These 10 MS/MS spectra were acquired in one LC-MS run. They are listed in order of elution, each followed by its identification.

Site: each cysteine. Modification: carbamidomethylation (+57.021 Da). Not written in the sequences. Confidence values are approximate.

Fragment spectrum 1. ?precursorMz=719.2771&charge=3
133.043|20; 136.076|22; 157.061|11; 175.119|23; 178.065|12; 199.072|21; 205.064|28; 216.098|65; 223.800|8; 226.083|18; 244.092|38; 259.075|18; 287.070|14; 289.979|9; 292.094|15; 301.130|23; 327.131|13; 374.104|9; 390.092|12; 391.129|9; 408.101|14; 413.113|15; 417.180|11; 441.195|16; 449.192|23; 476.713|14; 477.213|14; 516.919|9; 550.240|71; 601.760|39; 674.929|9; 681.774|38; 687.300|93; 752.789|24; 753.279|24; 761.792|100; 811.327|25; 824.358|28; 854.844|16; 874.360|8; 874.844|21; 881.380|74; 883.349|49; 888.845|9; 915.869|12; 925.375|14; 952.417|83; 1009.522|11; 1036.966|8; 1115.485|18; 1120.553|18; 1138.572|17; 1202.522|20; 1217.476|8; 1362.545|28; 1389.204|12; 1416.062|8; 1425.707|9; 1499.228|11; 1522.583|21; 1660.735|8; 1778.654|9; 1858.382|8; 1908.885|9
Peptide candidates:
  NEM(+15.99)GSVCCSYAGHHTNCR (confidence 0.99)
Calculated monoisotopic mass: 2154.8088 Da | Backbone bonds with an ion: 15 of 17
Fragment annotation:
133.043|20 immonium C(cam); 136.076|22 immonium Y; 157.061|11 ?; 175.119|23 y1; 178.065|12 ?; 199.072|21 ?; 205.064|28 internal M(+15.99)G; 216.098|65 a2; 223.800|8 ?; 226.083|18 b2-H2O; 244.092|38 b2; 259.075|18 ?; 287.070|14 ?; 289.979|9 ?; 292.094|15 internal M(+15.99)GS; 301.130|23 ?; 327.131|13 b3-CH4SO; 374.104|9 b3-NH3; 390.092|12 internal CCS-H2O; 391.129|9 b3; 408.101|14 internal CCS; 413.113|15 ?; 417.180|11 ?; 441.195|16 y7^2; 449.192|23 y3; 476.713|14 y8^2; 477.213|14 y8^2 isotope; 516.919|9 ?; 550.240|71 y4; 601.760|39 y10^2; 674.929|9 ?; 681.774|38 y11^2; 687.300|93 y5; 752.789|24 y12-H2O^2; 753.279|24 y12-NH3^2; 761.792|100 y12^2; 811.327|25 y13^2; 824.358|28 y6; 854.844|16 y14^2; 874.360|8 ?; 874.844|21 y15-NH3^2; 881.380|74 y7; 883.349|49 y15^2; 888.845|9 ?; 915.869|12 ?; 925.375|14 ?; 952.417|83 y8; 1009.522|11 ?; 1036.966|8 ?; 1115.485|18 y9; 1120.553|18 ?; 1138.572|17 ?; 1202.522|20 y10; 1217.476|8 ?; 1362.545|28 y11; 1389.204|12 ?; 1416.062|8 ?; 1425.707|9 ?; 1499.228|11 ?; 1522.583|21 y12; 1660.735|8 ?; 1778.654|9 ?; 1858.382|8 ?; 1908.885|9 ?

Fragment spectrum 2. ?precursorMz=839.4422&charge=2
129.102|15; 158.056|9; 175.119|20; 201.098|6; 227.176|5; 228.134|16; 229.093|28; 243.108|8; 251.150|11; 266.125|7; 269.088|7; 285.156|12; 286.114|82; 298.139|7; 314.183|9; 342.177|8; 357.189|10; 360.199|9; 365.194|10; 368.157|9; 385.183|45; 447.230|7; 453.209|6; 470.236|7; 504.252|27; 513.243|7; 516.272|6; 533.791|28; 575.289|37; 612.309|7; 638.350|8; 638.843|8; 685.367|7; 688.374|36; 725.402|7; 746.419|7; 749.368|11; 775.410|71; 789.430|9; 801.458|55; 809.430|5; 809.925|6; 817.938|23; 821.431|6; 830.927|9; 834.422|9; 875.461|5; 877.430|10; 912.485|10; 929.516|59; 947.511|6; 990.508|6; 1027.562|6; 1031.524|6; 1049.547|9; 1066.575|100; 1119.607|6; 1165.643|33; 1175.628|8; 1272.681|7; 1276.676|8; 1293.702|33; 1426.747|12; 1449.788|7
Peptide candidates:
  (+43.01)-GGAGVQVHQLLAGSGGAR (confidence 0.99)
Calculated monoisotopic mass: 1676.8707 Da | Backbone bonds with an ion: 15 of 17
Fragment annotation:
129.102|15 ?; 158.056|9 b2; 175.119|20 y1; 201.098|6 a3; 227.176|5 internal LL; 228.134|16 internal VQ; 229.093|28 b3; 243.108|8 ?; 251.150|11 ?; 266.125|7 internal HQ; 269.088|7 ?; 285.156|12 internal GVQ; 286.114|82 b4; 298.139|7 ?; 314.183|9 ?; 342.177|8 ?; 357.189|10 a5; 360.199|9 y4; 365.194|10 internal QVH; 368.157|9 ?; 385.183|45 b5; 447.230|7 y5; 453.209|6 ?; 470.236|7 ?; 504.252|27 y6; 513.243|7 b6; 516.272|6 ?; 533.791|28 y11^2; 575.289|37 y7; 612.309|7 b7; 638.350|8 y13-H2O^2; 638.843|8 y13-NH3^2; 685.367|7 ?; 688.374|36 y8; 725.402|7 y15^2; 746.419|7 ?; 749.368|11 b8; 775.410|71 ?; 789.430|9 y17^2; 801.458|55 y9; 809.430|5 ?; 809.925|6 ?; 817.938|23 ?; 821.431|6 ?; 830.927|9 parent-NH3^2; 834.422|9 ?; 875.461|5 ?; 877.430|10 b9; 912.485|10 y10-NH3; 929.516|59 y10; 947.511|6 ?; 990.508|6 b10; 1027.562|6 ?; 1031.524|6 ?; 1049.547|9 y11-NH3; 1066.575|100 y11; 1119.607|6 ?; 1165.643|33 y12; 1175.628|8 ?; 1272.681|7 ?; 1276.676|8 y13-NH3; 1293.702|33 y13; 1426.747|12 ?; 1449.788|7 y15

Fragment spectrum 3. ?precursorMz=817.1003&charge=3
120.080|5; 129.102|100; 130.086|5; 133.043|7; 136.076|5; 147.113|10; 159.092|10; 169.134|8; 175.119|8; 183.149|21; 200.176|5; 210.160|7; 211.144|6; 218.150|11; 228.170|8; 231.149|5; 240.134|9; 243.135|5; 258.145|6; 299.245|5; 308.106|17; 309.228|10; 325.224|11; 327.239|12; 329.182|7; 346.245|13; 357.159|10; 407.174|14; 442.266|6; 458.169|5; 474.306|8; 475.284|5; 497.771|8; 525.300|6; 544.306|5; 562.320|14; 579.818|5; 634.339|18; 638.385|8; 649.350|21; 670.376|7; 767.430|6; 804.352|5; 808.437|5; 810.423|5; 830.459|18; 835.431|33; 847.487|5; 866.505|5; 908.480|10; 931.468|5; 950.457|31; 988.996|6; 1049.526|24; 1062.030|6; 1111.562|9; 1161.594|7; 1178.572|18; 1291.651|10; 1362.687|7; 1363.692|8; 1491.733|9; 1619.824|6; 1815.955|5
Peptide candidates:
  KVVFCPVKEALEVDWSSEKAK (confidence 0.99)
Calculated monoisotopic mass: 2448.2723 Da | Backbone bonds with an ion: 18 of 20
Fragment annotation:
120.080|5 immonium F; 129.102|100 y1-H2O; 130.086|5 y1-NH3; 133.043|7 immonium C(cam); 136.076|5 ?; 147.113|10 y1; 159.092|10 immonium W; 169.134|8 ?; 175.119|8 ?; 183.149|21 ?; 200.176|5 a2; 210.160|7 b2-H2O; 211.144|6 b2-NH3; 218.150|11 y2; 228.170|8 b2; 231.149|5 ?; 240.134|9 internal KE-H2O; 243.135|5 internal LE; 258.145|6 internal KE; 299.245|5 a3; 308.106|17 internal FC; 309.228|10 b3-H2O; 325.224|11 internal PVK; 327.239|12 b3; 329.182|7 internal KEA; 346.245|13 y3; 357.159|10 internal CPV; 407.174|14 internal VFC; 442.266|6 internal KEAL; 458.169|5 ?; 474.306|8 b4; 475.284|5 y4; 497.771|8 ?; 525.300|6 internal PVKEA; 544.306|5 b9^2; 562.320|14 y5; 579.818|5 b10^2; 634.339|18 b5; 638.385|8 internal PVKEAL; 649.350|21 y6; 670.376|7 ?; 767.430|6 ?; 804.352|5 ?; 808.437|5 ?; 810.423|5 y14^2; 830.459|18 b7; 835.431|33 y7; 847.487|5 ?; 866.505|5 ?; 908.480|10 y16^2; 931.468|5 ?; 950.457|31 y8; 988.996|6 ?; 1049.526|24 y9; 1062.030|6 y18^2; 1111.562|9 y19^2; 1161.594|7 ?; 1178.572|18 y10; 1291.651|10 y11; 1362.687|7 y12; 1363.692|8 y12 isotope; 1491.733|9 y13; 1619.824|6 y14; 1815.955|5 y16

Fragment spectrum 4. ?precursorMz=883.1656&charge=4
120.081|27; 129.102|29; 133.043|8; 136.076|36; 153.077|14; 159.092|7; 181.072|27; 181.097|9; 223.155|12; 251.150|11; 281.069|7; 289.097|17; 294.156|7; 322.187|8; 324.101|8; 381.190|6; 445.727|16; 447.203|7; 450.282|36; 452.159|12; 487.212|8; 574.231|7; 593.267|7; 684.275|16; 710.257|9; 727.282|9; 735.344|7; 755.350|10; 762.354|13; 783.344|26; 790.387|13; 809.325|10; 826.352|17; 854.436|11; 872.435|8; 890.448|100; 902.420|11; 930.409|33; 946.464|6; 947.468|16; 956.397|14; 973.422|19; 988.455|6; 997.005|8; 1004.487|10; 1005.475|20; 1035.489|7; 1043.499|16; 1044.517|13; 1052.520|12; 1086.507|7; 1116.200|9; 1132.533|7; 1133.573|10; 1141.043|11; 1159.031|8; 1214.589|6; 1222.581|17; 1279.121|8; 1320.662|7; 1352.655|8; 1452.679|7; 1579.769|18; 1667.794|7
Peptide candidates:
  (+43.01)-HISEGCVFIYCQVGEKPYWKDPNNDFRK (confidence 0.99)
Calculated monoisotopic mass: 3528.6343 Da | Backbone bonds with an ion: 16 of 27
Fragment annotation:
120.081|27 immonium F; 129.102|29 y1-H2O; 133.043|8 immonium C(cam); 136.076|36 immonium Y; 153.077|14 a1; 159.092|7 immonium W; 181.072|27 b1; 181.097|9 ?; 223.155|12 ?; 251.150|11 ?; 281.069|7 ?; 289.097|17 internal CQ; 294.156|7 b2; 322.187|8 ?; 324.101|8 internal YC; 381.190|6 b3; 445.727|16 y7^2; 447.203|7 internal PYW; 450.282|36 y3; 452.159|12 internal YCQ; 487.212|8 b8^2; 574.231|7 ?; 593.267|7 ?; 684.275|16 ?; 710.257|9 ?; 727.282|9 b6; 735.344|7 ?; 755.350|10 ?; 762.354|13 ?; 783.344|26 ?; 790.387|13 y12^2; 809.325|10 ?; 826.352|17 b7; 854.436|11 y13^2; 872.435|8 y7-H2O; 890.448|100 y7; 902.420|11 ?; 930.409|33 ?; 946.464|6 ?; 947.468|16 y15^2; 956.397|14 ?; 973.422|19 b8; 988.455|6 ?; 997.005|8 y16^2; 1004.487|10 ?; 1005.475|20 y8; 1035.489|7 ?; 1043.499|16 ?; 1044.517|13 ?; 1052.520|12 y17-NH3^2; 1086.507|7 b9; 1116.200|9 ?; 1132.533|7 y18-NH3^2; 1133.573|10 y9; 1141.043|11 y18^2; 1159.031|8 ?; 1214.589|6 ?; 1222.581|17 y19^2; 1279.121|8 y20^2; 1320.662|7 ?; 1352.655|8 y21^2; 1452.679|7 ?; 1579.769|18 y12; 1667.794|7 ?

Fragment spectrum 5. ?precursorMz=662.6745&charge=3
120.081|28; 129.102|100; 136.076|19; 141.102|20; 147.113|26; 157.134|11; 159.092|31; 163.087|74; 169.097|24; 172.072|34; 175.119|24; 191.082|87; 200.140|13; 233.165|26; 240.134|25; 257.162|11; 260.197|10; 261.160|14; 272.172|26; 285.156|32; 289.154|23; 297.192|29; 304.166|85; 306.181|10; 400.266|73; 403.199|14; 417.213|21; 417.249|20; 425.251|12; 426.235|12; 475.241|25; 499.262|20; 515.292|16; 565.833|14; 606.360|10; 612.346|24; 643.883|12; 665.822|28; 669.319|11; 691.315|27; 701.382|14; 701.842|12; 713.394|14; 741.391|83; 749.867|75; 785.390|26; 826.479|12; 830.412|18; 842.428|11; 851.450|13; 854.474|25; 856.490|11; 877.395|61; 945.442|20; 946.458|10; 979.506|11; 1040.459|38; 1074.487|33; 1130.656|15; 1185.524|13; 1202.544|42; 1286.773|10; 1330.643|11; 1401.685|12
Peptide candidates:
  (+43.01)-FILAPAKQEDEWDKPR (confidence 0.99)
Calculated monoisotopic mass: 1985.0007 Da | Backbone bonds with an ion: 14 of 15
Fragment annotation:
120.081|28 immonium F; 129.102|100 ?; 136.076|19 ?; 141.102|20 internal AP-CO; 147.113|26 ?; 157.134|11 ?; 159.092|31 immonium W; 163.087|74 a1; 169.097|24 internal AP; 172.072|34 ?; 175.119|24 y1; 191.082|87 b1; 200.140|13 internal AK; 233.165|26 ?; 240.134|25 internal APA; 257.162|11 internal KQ; 260.197|10 ?; 261.160|14 ?; 272.172|26 y2; 285.156|32 ?; 289.154|23 ?; 297.192|29 internal PAK; 304.166|85 b2; 306.181|10 ?; 400.266|73 y3; 403.199|14 ?; 417.213|21 ?; 417.249|20 b3; 425.251|12 internal PAKQ; 426.235|12 ?; 475.241|25 ?; 499.262|20 ?; 515.292|16 y4; 565.833|14 ?; 606.360|10 ?; 612.346|24 ?; 643.883|12 ?; 665.822|28 y10^2; 669.319|11 internal PAKQED; 691.315|27 ?; 701.382|14 ?; 701.842|12 ?; 713.394|14 ?; 741.391|83 ?; 749.867|75 y12^2; 785.390|26 y13^2; 826.479|12 ?; 830.412|18 y6; 842.428|11 ?; 851.450|13 ?; 854.474|25 ?; 856.490|11 ?; 877.395|61 ?; 945.442|20 y7; 946.458|10 ?; 979.506|11 ?; 1040.459|38 ?; 1074.487|33 y8; 1130.656|15 ?; 1185.524|13 y9-NH3; 1202.544|42 y9; 1286.773|10 ?; 1330.643|11 y10; 1401.685|12 y11

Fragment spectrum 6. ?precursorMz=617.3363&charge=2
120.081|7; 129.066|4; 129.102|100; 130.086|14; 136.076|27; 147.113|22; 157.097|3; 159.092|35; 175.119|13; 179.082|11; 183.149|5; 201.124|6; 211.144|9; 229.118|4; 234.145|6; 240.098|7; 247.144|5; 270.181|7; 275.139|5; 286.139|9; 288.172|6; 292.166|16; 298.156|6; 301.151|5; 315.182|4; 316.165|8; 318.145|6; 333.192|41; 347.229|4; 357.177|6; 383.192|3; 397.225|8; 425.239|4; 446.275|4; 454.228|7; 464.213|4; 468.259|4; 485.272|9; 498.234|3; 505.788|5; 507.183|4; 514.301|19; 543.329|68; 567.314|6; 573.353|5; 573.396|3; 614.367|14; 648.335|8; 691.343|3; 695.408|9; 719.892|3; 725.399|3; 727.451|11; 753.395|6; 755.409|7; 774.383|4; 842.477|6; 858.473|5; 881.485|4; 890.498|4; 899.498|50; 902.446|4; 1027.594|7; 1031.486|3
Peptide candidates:
  (+43.01)-YKGDLAPLWK (confidence 0.99)
Calculated monoisotopic mass: 1232.6554 Da | Backbone bonds with an ion: 9 of 9
Fragment annotation:
120.081|7 ?; 129.066|4 ?; 129.102|100 y1-H2O; 130.086|14 y1-NH3; 136.076|27 immonium Y; 147.113|22 y1; 157.097|3 ?; 159.092|35 immonium W; 175.119|13 ?; 179.082|11 a1; 183.149|5 internal PL-CO; 201.124|6 internal DL-CO; 211.144|9 internal PL; 229.118|4 internal DL; 234.145|6 ?; 240.098|7 ?; 247.144|5 ?; 270.181|7 ?; 275.139|5 ?; 286.139|9 internal GDL; 288.172|6 ?; 292.166|16 ?; 298.156|6 ?; 301.151|5 internal KGD; 315.182|4 y2-H2O; 316.165|8 y2-NH3; 318.145|6 b2-NH3; 333.192|41 y2; 347.229|4 ?; 357.177|6 internal GDLA; 383.192|3 ?; 397.225|8 internal PLW; 425.239|4 ?; 446.275|4 y3; 454.228|7 ?; 464.213|4 ?; 468.259|4 internal APLW; 485.272|9 ?; 498.234|3 ?; 505.788|5 y9-NH3^2; 507.183|4 ?; 514.301|19 y9^2; 543.329|68 y4; 567.314|6 ?; 573.353|5 ?; 573.396|3 ?; 614.367|14 y5; 648.335|8 ?; 691.343|3 b6; 695.408|9 ?; 719.892|3 ?; 725.399|3 ?; 727.451|11 y6; 753.395|6 ?; 755.409|7 ?; 774.383|4 ?; 842.477|6 y7; 858.473|5 ?; 881.485|4 y8-H2O; 890.498|4 ?; 899.498|50 y8; 902.446|4 ?; 1027.594|7 y9; 1031.486|3 ?

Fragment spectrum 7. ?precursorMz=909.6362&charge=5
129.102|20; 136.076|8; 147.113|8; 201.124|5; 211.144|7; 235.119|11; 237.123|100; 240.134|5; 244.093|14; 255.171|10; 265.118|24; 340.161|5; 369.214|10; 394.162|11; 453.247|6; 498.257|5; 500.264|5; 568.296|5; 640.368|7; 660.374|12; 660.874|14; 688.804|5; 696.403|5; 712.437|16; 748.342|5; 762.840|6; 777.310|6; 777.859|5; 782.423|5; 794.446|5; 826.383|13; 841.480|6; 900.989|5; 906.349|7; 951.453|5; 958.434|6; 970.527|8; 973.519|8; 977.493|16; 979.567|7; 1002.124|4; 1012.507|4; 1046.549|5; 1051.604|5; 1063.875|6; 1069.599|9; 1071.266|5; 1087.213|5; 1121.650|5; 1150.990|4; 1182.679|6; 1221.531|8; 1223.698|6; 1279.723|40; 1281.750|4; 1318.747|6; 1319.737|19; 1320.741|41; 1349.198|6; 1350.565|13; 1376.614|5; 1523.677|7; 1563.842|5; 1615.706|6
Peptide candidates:
  TYETTLEKCCAAADPHECYAKVFDEFKPLVEEPQNLIK (confidence 0.90)
Calculated monoisotopic mass: 4543.1386 Da | Backbone bonds with an ion: 11 of 37
Fragment annotation:
129.102|20 y1-H2O; 136.076|8 immonium Y; 147.113|8 y1; 201.124|5 ?; 211.144|7 internal PL; 235.119|11 internal PH; 237.123|100 a2; 240.134|5 ?; 244.093|14 ?; 255.171|10 ?; 265.118|24 b2; 340.161|5 internal PQN; 369.214|10 ?; 394.162|11 b3; 453.247|6 internal PQNL; 498.257|5 ?; 500.264|5 ?; 568.296|5 internal PLVEE; 640.368|7 y11^2; 660.374|12 ?; 660.874|14 ?; 688.804|5 ?; 696.403|5 ?; 712.437|16 y6; 748.342|5 ?; 762.840|6 ?; 777.310|6 ?; 777.859|5 ?; 782.423|5 ?; 794.446|5 ?; 826.383|13 ?; 841.480|6 y7; 900.989|5 ?; 906.349|7 ?; 951.453|5 ?; 958.434|6 ?; 970.527|8 y8; 973.519|8 y16^2; 977.493|16 y24^3; 979.567|7 ?; 1002.124|4 ?; 1012.507|4 ?; 1046.549|5 ?; 1051.604|5 ?; 1063.875|6 ?; 1069.599|9 y9; 1071.266|5 ?; 1087.213|5 ?; 1121.650|5 ?; 1150.990|4 ?; 1182.679|6 y10; 1221.531|8 ?; 1223.698|6 ?; 1279.723|40 y11; 1281.750|4 ?; 1318.747|6 ?; 1319.737|19 ?; 1320.741|41 ?; 1349.198|6 ?; 1350.565|13 ?; 1376.614|5 ?; 1523.677|7 ?; 1563.842|5 ?; 1615.706|6 ?

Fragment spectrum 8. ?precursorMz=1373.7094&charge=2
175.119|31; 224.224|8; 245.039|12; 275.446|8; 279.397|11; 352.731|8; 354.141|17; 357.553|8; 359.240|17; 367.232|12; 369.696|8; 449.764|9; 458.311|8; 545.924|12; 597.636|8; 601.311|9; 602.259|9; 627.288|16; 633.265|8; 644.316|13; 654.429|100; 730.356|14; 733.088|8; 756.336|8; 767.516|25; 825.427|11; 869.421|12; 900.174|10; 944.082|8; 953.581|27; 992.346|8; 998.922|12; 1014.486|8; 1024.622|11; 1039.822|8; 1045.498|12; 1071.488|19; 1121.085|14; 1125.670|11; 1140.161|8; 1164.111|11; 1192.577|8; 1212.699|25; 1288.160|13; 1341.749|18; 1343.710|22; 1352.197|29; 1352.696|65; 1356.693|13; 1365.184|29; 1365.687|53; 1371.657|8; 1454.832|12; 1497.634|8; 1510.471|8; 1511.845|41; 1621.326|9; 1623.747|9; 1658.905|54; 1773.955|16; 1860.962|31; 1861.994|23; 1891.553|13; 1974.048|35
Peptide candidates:
  (+43.01)-KTFSHELSDFGLESTAGEIPVVAIR (confidence 0.99)
Calculated monoisotopic mass: 2745.3974 Da | Backbone bonds with an ion: 19 of 24
Fragment annotation:
175.119|31 y1; 224.224|8 ?; 245.039|12 ?; 275.446|8 ?; 279.397|11 ?; 352.731|8 ?; 354.141|17 internal SHE; 357.553|8 ?; 359.240|17 y3; 367.232|12 internal PVVA; 369.696|8 ?; 449.764|9 ?; 458.311|8 y4; 545.924|12 ?; 597.636|8 ?; 601.311|9 ?; 602.259|9 ?; 627.288|16 b5-NH3; 633.265|8 ?; 644.316|13 b5; 654.429|100 y6; 730.356|14 ?; 733.088|8 ?; 756.336|8 b6-NH3; 767.516|25 y7; 825.427|11 ?; 869.421|12 b7-NH3; 900.174|10 ?; 944.082|8 ?; 953.581|27 y9; 992.346|8 ?; 998.922|12 ?; 1014.486|8 ?; 1024.622|11 y10; 1039.822|8 ?; 1045.498|12 ?; 1071.488|19 b9-NH3; 1121.085|14 ?; 1125.670|11 y11; 1140.161|8 ?; 1164.111|11 y22^2; 1192.577|8 ?; 1212.699|25 y12; 1288.160|13 y24^2; 1341.749|18 y13; 1343.710|22 ?; 1352.197|29 ?; 1352.696|65 ?; 1356.693|13 ?; 1365.184|29 parent-NH3^2; 1365.687|53 parent-NH3^2 isotope; 1371.657|8 ?; 1454.832|12 y14; 1497.634|8 ?; 1510.471|8 ?; 1511.845|41 y15; 1621.326|9 ?; 1623.747|9 ?; 1658.905|54 y16; 1773.955|16 y17; 1860.962|31 y18; 1861.994|23 ?; 1891.553|13 ?; 1974.048|35 y19

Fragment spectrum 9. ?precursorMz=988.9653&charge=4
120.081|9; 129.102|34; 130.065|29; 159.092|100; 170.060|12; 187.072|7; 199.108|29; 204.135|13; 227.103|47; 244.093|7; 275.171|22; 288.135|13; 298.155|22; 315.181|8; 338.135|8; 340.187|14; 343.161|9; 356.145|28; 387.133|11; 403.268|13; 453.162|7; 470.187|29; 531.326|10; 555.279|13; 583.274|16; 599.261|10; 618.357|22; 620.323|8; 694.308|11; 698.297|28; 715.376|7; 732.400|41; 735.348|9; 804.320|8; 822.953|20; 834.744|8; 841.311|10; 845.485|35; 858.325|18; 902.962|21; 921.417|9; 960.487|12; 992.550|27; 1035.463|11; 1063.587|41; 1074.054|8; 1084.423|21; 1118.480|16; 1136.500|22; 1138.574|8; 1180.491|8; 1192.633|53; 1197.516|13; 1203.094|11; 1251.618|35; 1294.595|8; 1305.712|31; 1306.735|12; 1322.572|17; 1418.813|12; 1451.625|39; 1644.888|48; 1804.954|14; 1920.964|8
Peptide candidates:
  WKGFTDADNTWEPEENLDCPELIEAFLNSQKAGK (confidence 0.99)
Calculated monoisotopic mass: 3951.8261 Da | Backbone bonds with an ion: 26 of 33
Fragment annotation:
120.081|9 immonium F; 129.102|34 y1-H2O; 130.065|29 ?; 159.092|100 immonium W; 170.060|12 ?; 187.072|7 internal DA; 199.108|29 internal EP-CO; 204.135|13 y2; 227.103|47 internal EP; 244.093|7 internal EN; 275.171|22 y3; 288.135|13 internal TW; 298.155|22 b2-NH3; 315.181|8 b2; 338.135|8 internal EPE-H2O; 340.187|14 internal PEL; 343.161|9 internal NLD; 356.145|28 internal EPE; 387.133|11 internal CPE; 403.268|13 y4; 453.162|7 ?; 470.187|29 internal PEEN; 531.326|10 y5; 555.279|13 ?; 583.274|16 internal PEENL; 599.261|10 ?; 618.357|22 y6; 620.323|8 b5; 694.308|11 ?; 698.297|28 internal PEENLD; 715.376|7 y7-NH3; 732.400|41 y7; 735.348|9 b6; 804.320|8 ?; 822.953|20 y15^2; 834.744|8 y22^3; 841.311|10 ?; 845.485|35 y8; 858.325|18 ?; 902.962|21 y16^2; 921.417|9 b8; 960.487|12 y17^2; 992.550|27 y9; 1035.463|11 b9; 1063.587|41 y10; 1074.054|8 y19^2; 1084.423|21 ?; 1118.480|16 b10-H2O; 1136.500|22 b10; 1138.574|8 y20^2; 1180.491|8 ?; 1192.633|53 y11; 1197.516|13 ?; 1203.094|11 y21^2; 1251.618|35 y22^2; 1294.595|8 a11; 1305.712|31 y12; 1306.735|12 ?; 1322.572|17 b11; 1418.813|12 y13; 1451.625|39 b12; 1644.888|48 y15; 1804.954|14 y16; 1920.964|8 ?

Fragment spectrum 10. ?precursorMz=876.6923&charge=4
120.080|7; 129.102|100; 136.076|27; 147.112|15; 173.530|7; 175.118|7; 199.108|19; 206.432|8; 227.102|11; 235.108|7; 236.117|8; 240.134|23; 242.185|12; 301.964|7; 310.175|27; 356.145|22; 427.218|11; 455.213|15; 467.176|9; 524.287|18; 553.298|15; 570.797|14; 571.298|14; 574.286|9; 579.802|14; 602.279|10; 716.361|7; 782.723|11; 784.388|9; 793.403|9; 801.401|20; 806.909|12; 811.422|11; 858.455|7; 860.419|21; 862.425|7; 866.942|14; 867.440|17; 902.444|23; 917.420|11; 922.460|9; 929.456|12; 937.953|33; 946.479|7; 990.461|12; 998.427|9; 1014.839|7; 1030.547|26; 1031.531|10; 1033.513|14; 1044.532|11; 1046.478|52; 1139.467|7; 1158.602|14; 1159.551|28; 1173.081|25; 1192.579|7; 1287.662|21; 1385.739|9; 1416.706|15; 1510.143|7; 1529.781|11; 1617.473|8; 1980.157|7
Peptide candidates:
  KLDEDSLTKQPEEVFDVLEKLGEGSYGSVYK picked at isotope +1 (confidence 0.90)
Calculated monoisotopic mass: 3501.7403 Da | Backbone bonds with an ion: 17 of 30
Fragment annotation:
120.080|7 immonium F; 129.102|100 y1-H2O; 136.076|27 immonium Y; 147.112|15 y1; 173.530|7 ?; 175.118|7 ?; 199.108|19 internal PE-CO; 206.432|8 ?; 227.102|11 internal PE; 235.108|7 ?; 236.117|8 ?; 240.134|23 ?; 242.185|12 b2; 301.964|7 ?; 310.175|27 y2; 356.145|22 internal PEE; 427.218|11 ?; 455.213|15 internal PEEV; 467.176|9 ?; 524.287|18 ?; 553.298|15 y5; 570.797|14 b10-H2O^2; 571.298|14 b10-NH3^2; 574.286|9 ?; 579.802|14 b10^2; 602.279|10 internal PEEVF; 716.361|7 y6; 782.723|11 ?; 784.388|9 ?; 793.403|9 ?; 801.401|20 b7; 806.909|12 b14^2; 811.422|11 ?; 858.455|7 ?; 860.419|21 y8; 862.425|7 ?; 866.942|14 ?; 867.440|17 ?; 902.444|23 b8; 917.420|11 ?; 922.460|9 ?; 929.456|12 ?; 937.953|33 b16^2; 946.479|7 ?; 990.461|12 ?; 998.427|9 ?; 1014.839|7 ?; 1030.547|26 b9; 1031.531|10 ?; 1033.513|14 ?; 1044.532|11 ?; 1046.478|52 y10; 1139.467|7 ?; 1158.602|14 b10; 1159.551|28 y11; 1173.081|25 y21^2; 1192.579|7 ?; 1287.662|21 y12; 1385.739|9 ?; 1416.706|15 y13; 1510.143|7 ?; 1529.781|11 y14; 1617.473|8 ?; 1980.157|7 ?

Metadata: The sample was obtained from Homo sapiens. Recorded for this sample: clinical group: histologically normal; time: fetal; material: ovary; extract: basic reversed-phase peptide fractionation; method: basic reversed-phase fractionation, LTQ Orbitrap Elite; fraction: 18. For digestion, trypsin was used. The experiment used HCD for fragmentation.